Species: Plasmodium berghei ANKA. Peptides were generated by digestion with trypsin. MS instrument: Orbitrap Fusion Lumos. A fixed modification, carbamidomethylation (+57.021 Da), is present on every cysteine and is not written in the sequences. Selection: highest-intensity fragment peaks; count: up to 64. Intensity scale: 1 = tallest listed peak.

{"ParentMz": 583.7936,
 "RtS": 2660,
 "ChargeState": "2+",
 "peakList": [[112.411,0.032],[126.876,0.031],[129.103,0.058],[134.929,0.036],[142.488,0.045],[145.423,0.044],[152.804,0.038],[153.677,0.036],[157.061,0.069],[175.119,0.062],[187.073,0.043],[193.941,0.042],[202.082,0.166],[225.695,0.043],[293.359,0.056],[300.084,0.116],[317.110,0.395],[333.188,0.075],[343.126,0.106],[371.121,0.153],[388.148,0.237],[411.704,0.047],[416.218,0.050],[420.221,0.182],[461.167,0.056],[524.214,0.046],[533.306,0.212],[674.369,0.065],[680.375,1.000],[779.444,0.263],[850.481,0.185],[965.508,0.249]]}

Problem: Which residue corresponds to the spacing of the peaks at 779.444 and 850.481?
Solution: Taking the difference yields 71.037, in agreement with alanine (A), residue mass 71.037.

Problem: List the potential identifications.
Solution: SNDAVFISGTR (almost certain)

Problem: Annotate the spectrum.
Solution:
m/z 175.119: y1
m/z 187.073: int DA
m/z 202.082: b2
m/z 300.084: b3-NH3
m/z 317.110: b3
m/z 333.188: y3
m/z 371.121: b4-NH3
m/z 388.148: b4
m/z 420.221: y4
m/z 533.306: y5
m/z 680.375: y6
m/z 779.444: y7
m/z 850.481: y8
m/z 965.508: y9